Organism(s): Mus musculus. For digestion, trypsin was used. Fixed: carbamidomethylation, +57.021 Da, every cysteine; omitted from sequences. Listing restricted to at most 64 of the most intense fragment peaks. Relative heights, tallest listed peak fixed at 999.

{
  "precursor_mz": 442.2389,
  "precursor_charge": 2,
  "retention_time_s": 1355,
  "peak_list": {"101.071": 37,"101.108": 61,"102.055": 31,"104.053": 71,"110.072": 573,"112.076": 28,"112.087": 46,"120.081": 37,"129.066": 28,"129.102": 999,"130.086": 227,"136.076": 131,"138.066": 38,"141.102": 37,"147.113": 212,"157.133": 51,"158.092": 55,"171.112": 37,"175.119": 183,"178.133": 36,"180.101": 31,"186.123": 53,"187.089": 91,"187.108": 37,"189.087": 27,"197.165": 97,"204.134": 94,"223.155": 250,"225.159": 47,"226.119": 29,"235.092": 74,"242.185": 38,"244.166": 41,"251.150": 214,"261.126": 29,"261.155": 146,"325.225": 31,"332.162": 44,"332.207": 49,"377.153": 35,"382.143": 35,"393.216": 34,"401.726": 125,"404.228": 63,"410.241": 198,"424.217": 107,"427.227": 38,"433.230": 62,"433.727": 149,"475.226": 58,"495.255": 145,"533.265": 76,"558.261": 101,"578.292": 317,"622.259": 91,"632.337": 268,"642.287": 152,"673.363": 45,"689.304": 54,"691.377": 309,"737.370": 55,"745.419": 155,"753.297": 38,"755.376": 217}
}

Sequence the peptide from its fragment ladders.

The precursor at m/z 442.2389, charge 2+, has a neutral mass of 882.463 Da.

y ions in order from the C-terminus, measured from water plus a proton (19.018):
y1 147.113: +128.095 = K
y2 204.134: +57.021 = G
y3 261.155: +57.021 = G
y4 424.217: +163.062 = Y
y5 495.255: +71.038 = A
y6 642.287: +147.032 = M(+15.99)
y7 755.376: +113.089 = L/I
From the last y ion up to MH+: 128.09 = K

b series, N-terminal end first, starting from the mass of a proton (1.007):
b2 242.185: +241.178 = tentatively K + L/I, order unknown
b? 737.370: +495.185 = a gap, not read here
Between the last b ion and the whole peptide (MH+ - H2O): 128.09 = K

It matches KLM(+15.99)AYGGK, which is 882.463 Da by calculation. Telling L from I takes more than these masses.

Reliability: 99%
Fragment ions: a1 = 101.11, imm(M) = 104.05, y1-H2O = 129.10, y1-NH3 = 130.09, imm(Y) = 136.08, y1 = 147.11, y2-H2O = 186.12, y2-NH3 = 187.11, y2 = 204.13, b2-NH3 = 225.16, b2 = 242.19, y3 = 261.16, b3-CH4SO = 325.23, b6-NH3(2+) = 332.16, int(M(+15.99)AY) = 382.14, p-CH4SO(2+) = 410.24, y4 = 424.22, p-H2O(2+) = 433.23, p-NH3(2+) = 433.73, y5 = 495.26, y6-CH4SO = 578.29, y6 = 642.29, b7-CH4SO = 673.36, y7-CH4SO = 691.38, b7 = 737.37, y7 = 755.38